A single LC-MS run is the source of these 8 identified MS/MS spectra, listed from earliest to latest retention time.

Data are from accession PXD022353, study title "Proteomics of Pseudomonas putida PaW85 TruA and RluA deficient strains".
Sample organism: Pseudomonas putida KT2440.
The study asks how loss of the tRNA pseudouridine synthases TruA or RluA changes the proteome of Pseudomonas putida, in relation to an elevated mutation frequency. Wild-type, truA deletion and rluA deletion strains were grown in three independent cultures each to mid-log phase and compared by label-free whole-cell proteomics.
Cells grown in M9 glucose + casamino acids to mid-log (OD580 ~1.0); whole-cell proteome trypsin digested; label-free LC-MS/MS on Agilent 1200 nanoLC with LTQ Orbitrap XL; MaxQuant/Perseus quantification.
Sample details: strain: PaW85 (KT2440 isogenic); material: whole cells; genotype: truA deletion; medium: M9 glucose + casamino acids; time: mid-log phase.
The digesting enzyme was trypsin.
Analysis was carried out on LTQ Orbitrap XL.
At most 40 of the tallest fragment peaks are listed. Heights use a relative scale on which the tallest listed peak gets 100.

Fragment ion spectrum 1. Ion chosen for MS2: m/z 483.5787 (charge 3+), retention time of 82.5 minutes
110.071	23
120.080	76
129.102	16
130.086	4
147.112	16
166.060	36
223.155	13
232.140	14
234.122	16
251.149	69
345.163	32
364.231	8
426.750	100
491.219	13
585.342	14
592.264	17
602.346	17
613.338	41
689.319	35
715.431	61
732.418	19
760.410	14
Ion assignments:
232.140  y2
491.219  y5
592.264  y6
689.319  y7
345.163  y7++
613.338  b7
760.410  b8
585.342  a7
732.418  a8
120.080  F immonium
Suggested sequence: GRAGTGLFPTGSDGR (prob. 90%)
Monoisotopic mass: 1447.7168 Da; Share of listed intensity explained: 42%

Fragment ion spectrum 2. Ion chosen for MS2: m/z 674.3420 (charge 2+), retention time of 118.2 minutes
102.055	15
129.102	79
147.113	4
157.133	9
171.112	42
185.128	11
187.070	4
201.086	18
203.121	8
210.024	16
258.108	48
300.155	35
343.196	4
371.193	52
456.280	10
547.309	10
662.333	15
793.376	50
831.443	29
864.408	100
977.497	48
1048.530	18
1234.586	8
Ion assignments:
147.113  y1
547.309  y5
662.333  y6
793.376  y7
864.408  y8
977.497  y9
1048.530  y10
1234.586  y12
171.112  b2
300.155  b3
371.193  b4
129.102  y1-H2O
343.196  a4
157.133  internal AL-CO
185.128  internal AL
187.070  internal GE
201.086  internal EA
258.108  internal GEA
102.055  E immonium
Suggested sequence: LGEALAMDATVEK (prob. 99%)
Monoisotopic mass: 1346.6752 Da; Share of listed intensity explained: 90%

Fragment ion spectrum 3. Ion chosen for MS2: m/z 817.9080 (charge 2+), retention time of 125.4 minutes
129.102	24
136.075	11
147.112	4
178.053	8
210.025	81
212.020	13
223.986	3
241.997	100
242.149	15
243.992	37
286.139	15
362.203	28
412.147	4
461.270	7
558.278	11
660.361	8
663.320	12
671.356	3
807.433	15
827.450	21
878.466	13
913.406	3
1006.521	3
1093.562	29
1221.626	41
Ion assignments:
147.112  y1
362.203  y3
461.270  y4
660.361  y6
807.433  y7
878.466  y8
1006.521  y9
1093.562  y10
1221.626  y12
286.139  b3
129.102  y1-H2O
Suggested sequence: GDLQGASQAFAQVSQK (prob. 99%)
Monoisotopic mass: 1633.8060 Da; Share of listed intensity explained: 37%

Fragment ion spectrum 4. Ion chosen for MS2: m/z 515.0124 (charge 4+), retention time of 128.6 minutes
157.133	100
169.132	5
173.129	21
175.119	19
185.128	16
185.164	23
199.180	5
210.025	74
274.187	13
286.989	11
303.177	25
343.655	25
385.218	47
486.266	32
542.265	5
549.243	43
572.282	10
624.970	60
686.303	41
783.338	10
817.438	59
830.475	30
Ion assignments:
175.119  y1
303.177  y3
549.243  y5
686.303  y6
343.655  y6++
542.265  y10++
572.282  y15+++
624.970  y17+++
185.128  b2
157.133  a2
Suggested sequence: AISATC(+57.02)KELGLNLHMDGAR (prob. 90%)
Monoisotopic mass: 2056.0194 Da; Share of listed intensity explained: 51%

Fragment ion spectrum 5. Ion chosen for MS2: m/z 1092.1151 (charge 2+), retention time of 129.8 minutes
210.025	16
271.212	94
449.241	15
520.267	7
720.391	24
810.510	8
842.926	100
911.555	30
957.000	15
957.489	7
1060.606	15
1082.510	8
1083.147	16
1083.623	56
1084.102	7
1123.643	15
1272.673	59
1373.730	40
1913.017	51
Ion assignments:
449.241  y4
520.267  y5
720.391  y7
1060.606  y11
1272.673  y13
1373.730  y14
810.510  b7
911.555  b8
1123.643  b10
1083.623  precursor-NH3++
Suggested sequence: KKPLETLTPDALGVSLASTNK (prob. 90%)
Monoisotopic mass: 2182.2209 Da; Share of listed intensity explained: 46%

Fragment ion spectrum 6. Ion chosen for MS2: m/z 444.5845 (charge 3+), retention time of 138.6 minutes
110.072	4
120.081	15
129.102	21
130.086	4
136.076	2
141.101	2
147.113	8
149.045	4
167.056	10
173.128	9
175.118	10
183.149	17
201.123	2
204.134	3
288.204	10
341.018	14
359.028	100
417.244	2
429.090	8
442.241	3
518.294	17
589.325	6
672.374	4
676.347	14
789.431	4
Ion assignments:
175.118  y1
288.204  y2
417.244  y3
518.294  y4
589.325  y5
672.374  b6
Suggested sequence: KLAMLDAATELR (prob. 99%)
Monoisotopic mass: 1330.7279 Da; Share of listed intensity explained: 17%

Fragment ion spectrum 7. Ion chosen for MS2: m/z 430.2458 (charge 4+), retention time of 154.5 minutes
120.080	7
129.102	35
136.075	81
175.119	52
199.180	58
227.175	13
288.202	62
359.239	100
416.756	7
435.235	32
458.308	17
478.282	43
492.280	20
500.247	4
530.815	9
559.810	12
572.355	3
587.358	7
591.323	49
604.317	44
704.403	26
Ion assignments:
175.119  y1
288.202  y2
359.239  y3
458.308  y4
572.355  y5
500.247  b4
492.280  b8++
199.180  internal LL-CO
227.175  internal LL
136.075  Y immonium
Suggested sequence: DRLDKELLYNVALR (prob. 99%)
Monoisotopic mass: 1716.9523 Da; Share of listed intensity explained: 60%

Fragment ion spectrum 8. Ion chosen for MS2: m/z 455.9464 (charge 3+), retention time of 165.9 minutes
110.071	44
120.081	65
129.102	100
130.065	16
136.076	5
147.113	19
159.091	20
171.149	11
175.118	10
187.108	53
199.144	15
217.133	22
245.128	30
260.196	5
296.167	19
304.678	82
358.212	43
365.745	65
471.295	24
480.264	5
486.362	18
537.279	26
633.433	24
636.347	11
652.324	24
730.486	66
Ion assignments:
147.113  y1
260.196  y2
486.362  y4
633.433  y5
730.486  y6
365.745  y6++
480.264  b4
537.279  b5
636.347  b6
129.102  y1-H2O
217.133  internal PF-CO
245.128  internal PF
358.212  internal PFL
471.295  internal PFLL
110.071  H immonium
120.081  F immonium
Suggested sequence: LTHQGVPFLLLK (prob. 99%)
Monoisotopic mass: 1364.8180 Da; Share of listed intensity explained: 69%